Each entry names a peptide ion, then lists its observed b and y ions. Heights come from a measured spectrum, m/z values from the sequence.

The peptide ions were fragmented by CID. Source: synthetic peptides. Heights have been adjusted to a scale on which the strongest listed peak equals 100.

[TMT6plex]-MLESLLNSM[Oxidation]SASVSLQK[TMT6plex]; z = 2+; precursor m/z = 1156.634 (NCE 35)
376.276[33%] [y1] 474.295[17%] [b2] 504.334[33%] [y2]
603.337[50%] [b3] 617.418[17%] [y3] 690.369[50%] [b4]
704.450[100%] [y4] 803.519[100%] [y5] 890.551[67%] [y6]
916.538[100%] [b6] 961.588[33%] [y7] 1030.580[67%] [b7]
1048.620[50%] [y8] 1117.612[50%] [b8] 1264.648[17%] [b9]
1282.687[33%] [y10] 1396.730[67%] [y11] 1422.717[33%] [b11]
1509.749[67%] [b12] 1608.818[17%] [b13] 1709.931[17%] [y14]
1936.992[17%] [b16]

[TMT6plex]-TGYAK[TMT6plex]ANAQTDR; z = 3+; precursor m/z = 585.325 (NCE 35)
175.119[6%] [y1] 331.218[2%] [b1] 388.239[2%] [b2]
490.302[12%] [b5^2] 519.252[2%] [y4] 525.821[9%] [b6^2]
551.303[3%] [b3] 566.817[5%] [y8^2] 590.289[1%] [y5]
602.336[3%] [y9^2] 618.361[7%] [b8^2] 622.340[2%] [b4]
682.390[17%] [b9^2] 683.867[6%] [y10^2] 704.332[3%] [y6]
712.378[13%] [y11^2] 732.914[8%] [b10^2] 775.369[3%] [y7]
790.428[100%] [b11^2] 1423.749[2%] [y11]

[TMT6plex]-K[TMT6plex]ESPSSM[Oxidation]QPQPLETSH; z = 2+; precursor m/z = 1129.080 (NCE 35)
587.428[33%] [b1] 675.360[11%] [b8^2] 683.336[100%] [y6]
716.471[56%] [b2] 787.916[78%] [b10^2] 803.503[33%] [b3]
892.984[44%] [b12^2] 908.447[100%] [y8] 957.506[100%] [b13^2]
987.588[22%] [b5] 1008.030[44%] [b14^2] 1051.546[89%] [b15^2]
1074.620[44%] [b6] 1221.655[22%] [b7] 1349.714[89%] [b8]
1454.658[22%] [y13] 1541.690[22%] [y14] 1574.825[100%] [b10]

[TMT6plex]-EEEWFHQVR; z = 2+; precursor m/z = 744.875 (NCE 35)
274.187[4%] [y2] 359.213[25%] [b1] 402.246[10%] [y3]
488.255[37%] [b2] 501.251[1%] [y7^2] 539.305[25%] [y4]
544.256[37%] [b6^2] 565.773[1%] [y8^2] 608.285[100%] [b7^2]
617.298[68%] [b3] 657.819[27%] [b8^2] 686.373[31%] [y5]
803.377[39%] [b4] 872.453[69%] [y6] 950.446[76%] [b5]
1001.495[46%] [y7] 1087.505[28%] [b6] 1130.538[37%] [y8]
1215.563[21%] [b7] 1314.632[27%] [b8]

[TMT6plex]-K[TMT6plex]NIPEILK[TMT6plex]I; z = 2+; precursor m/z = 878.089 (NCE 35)
471.315[1%] [y6^2] 489.360[10%] [y2] 520.829[2%] [b5^2]
577.371[6%] [b6^2] 587.428[8%] [b1] 602.444[9%] [y3]
633.913[5%] [b7^2] 701.471[19%] [b2] 715.528[10%] [y4]
812.542[66%] [b8^2] 814.555[100%] [b3] 844.570[3%] [y5]
941.623[36%] [y6] 1040.651[9%] [b5] 1054.707[4%] [y7]
1153.734[8%] [b6] 1168.750[10%] [y8] 1266.819[9%] [b7]

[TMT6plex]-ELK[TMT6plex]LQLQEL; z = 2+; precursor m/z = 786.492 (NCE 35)
359.213[7%] [b1] 471.823[5%] [b4^2] 472.297[9%] [b2]
535.852[56%] [b5^2] 592.394[26%] [b6^2] 656.424[100%] [b7^2]
720.945[81%] [b8^2] 829.555[9%] [b3] 942.639[9%] [b4]
1070.697[12%] [b5] 1100.688[6%] [y7] 1183.781[10%] [b6]
1213.772[7%] [y8] 1311.840[1%] [b7]

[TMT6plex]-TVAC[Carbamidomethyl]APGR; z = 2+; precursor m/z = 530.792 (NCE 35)
175.119[17%] [y1] 200.619[2%] [y4^2] 232.140[13%] [y2]
316.153[2%] [y6^2] 329.193[16%] [y3] 331.218[34%] [b1]
365.687[3%] [y7^2] 400.230[16%] [y4] 430.286[29%] [b2]
501.323[54%] [b3] 560.261[18%] [y5] 631.298[41%] [y6]
661.354[37%] [b4] 730.366[49%] [y7] 732.391[100%] [b5]
829.444[15%] [b6] 886.465[27%] [b7]

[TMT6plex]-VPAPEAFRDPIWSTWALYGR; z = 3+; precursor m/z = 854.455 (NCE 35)
329.239[12%] [b1] 497.328[3%] [b3] 508.288[1%] [y4]
549.319[4%] [b8^2] 579.325[2%] [y5] 606.832[26%] [b9^2]
655.359[1%] [b10^2] 675.354[1%] [y11^2] 711.901[1%] [b11^2]
723.424[7%] [b5] 765.404[5%] [y6] 794.461[2%] [b6]
804.940[2%] [b12^2] 810.918[2%] [y13^2] 866.452[2%] [y7]
884.452[11%] [y14^2] 898.980[1%] [b14^2] 919.970[21%] [y15^2]
941.529[2%] [b7] 953.484[3%] [y8] 984.492[3%] [y16^2]
992.020[1%] [b15^2] 1027.538[3%] [b16^2] 1033.018[4%] [y17^2]
1068.537[1%] [y18^2] 1084.081[4%] [b17^2] 1117.063[100%] [y19^2]
1139.563[4%] [y9] 1165.612[1%] [b18^2] 1194.123[2%] [b19^2]
1349.700[16%] [y11] 1464.727[2%] [y12]

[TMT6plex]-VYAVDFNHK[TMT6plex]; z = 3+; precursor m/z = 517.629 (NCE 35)
188.642[1%] [y1^2] 257.171[46%] [y2^2] 314.192[20%] [y3^2]
329.239[4%] [b1] 376.276[73%] [y1] 387.727[61%] [y4^2]
445.240[11%] [y5^2] 492.302[4%] [b2] 494.774[1%] [y6^2]
513.335[35%] [y2] 530.293[2%] [y7^2] 563.339[15%] [b3]
588.306[30%] [b8^2] 611.825[8%] [y8^2] 627.378[13%] [y3]
662.407[19%] [b4] 774.446[2%] [y4] 777.434[100%] [b5]
889.473[1%] [y5] 924.503[14%] [b6] 1038.546[22%] [b7]

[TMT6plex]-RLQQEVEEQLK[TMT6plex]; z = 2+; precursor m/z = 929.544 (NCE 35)
376.276[88%] [y1] 386.271[7%] [b1] 442.761[2%] [b5^2]
489.360[12%] [y2] 499.355[4%] [b2] 556.817[1%] [b7^2]
616.340[2%] [y8^2] 617.418[33%] [y3] 621.338[11%] [b8^2]
627.414[11%] [b3] 685.367[15%] [b9^2] 741.909[100%] [b10^2]
746.461[42%] [y4] 755.473[9%] [b4] 875.504[19%] [y5]
884.515[36%] [b5] 974.572[29%] [y6] 983.584[10%] [b6]
1103.615[9%] [y7] 1112.626[52%] [b7] 1231.673[6%] [y8]
1241.669[50%] [b8] 1359.732[7%] [y9] 1369.727[25%] [b9]
1472.816[22%] [y10] 1482.811[68%] [b10]

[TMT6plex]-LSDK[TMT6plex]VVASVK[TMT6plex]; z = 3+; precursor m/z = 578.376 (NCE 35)
188.642[2%] [y1^2] 317.210[1%] [y4^2] 343.254[6%] [b1]
366.744[2%] [y5^2] 376.276[48%] [y1] 416.279[2%] [y6^2]
430.286[5%] [b2] 451.789[8%] [b4^2] 475.344[10%] [y2]
501.323[25%] [b5^2] 545.313[72%] [b3] 550.858[39%] [b6^2]
562.376[31%] [y3] 586.376[10%] [b7^2] 594.908[100%] [y7^2]
629.892[17%] [b8^2] 633.413[17%] [y4] 652.421[5%] [y8^2]
679.426[10%] [b9^2] 695.937[14%] [y9^2] 732.482[11%] [y5]
831.550[4%] [y6] 902.571[1%] [b4] 1001.640[4%] [b5]
1100.708[1%] [b6]

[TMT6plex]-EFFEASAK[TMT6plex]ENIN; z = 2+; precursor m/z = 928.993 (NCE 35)
359.213[10%] [b1] 506.281[11%] [b2] 653.350[11%] [b3]
684.882[17%] [b8^2] 749.891[29%] [y11^2] 782.392[30%] [b4]
806.425[63%] [b10^2] 846.488[6%] [y5] 853.429[18%] [b5]
862.967[100%] [b11^2] 917.525[2%] [y6] 940.461[8%] [b6]
1004.557[9%] [y7] 1011.498[6%] [b7] 1075.594[13%] [y8]
1204.637[6%] [y9] 1351.706[5%] [y10] 1368.756[2%] [b8]
1497.799[1%] [b9] 1498.774[6%] [y11] 1611.842[2%] [b10]

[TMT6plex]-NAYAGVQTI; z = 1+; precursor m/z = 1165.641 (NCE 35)
344.213[7%] [b1] 415.250[18%] [b2] 578.314[45%] [b3]
649.351[46%] [b4] 706.372[59%] [b5] 751.398[2%] [y7]
805.441[100%] [b6] 822.436[8%] [y8] 933.499[91%] [b7]
1034.547[59%] [b8]

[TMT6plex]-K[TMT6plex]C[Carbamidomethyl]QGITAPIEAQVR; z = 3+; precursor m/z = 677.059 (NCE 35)
274.187[1%] [y2] 294.218[3%] [b1^2] 374.233[6%] [b2^2]
402.246[2%] [y3] 406.735[4%] [y7^2] 438.262[24%] [b3^2]
442.253[1%] [y8^2] 466.773[64%] [b4^2] 473.283[43%] [y4]
523.315[59%] [b5^2] 573.839[83%] [b6^2] 587.428[11%] [b1]
602.326[16%] [y5] 609.357[100%] [b7^2] 657.884[8%] [b8^2]
714.426[28%] [b9^2] 715.410[9%] [y6] 721.875[1%] [y13^2]
778.947[48%] [b10^2] 812.462[96%] [y7] 814.466[25%] [b11^2]
875.517[2%] [b3] 878.495[27%] [b12^2] 883.500[29%] [y8]
928.029[15%] [b13^2] 932.539[4%] [b4] 984.547[49%] [y9]
1045.623[5%] [b5] 1097.631[5%] [y10] 1146.671[5%] [b6]
1154.653[11%] [y11] 1217.708[11%] [b7] 1282.711[2%] [y12]
1442.742[3%] [y13]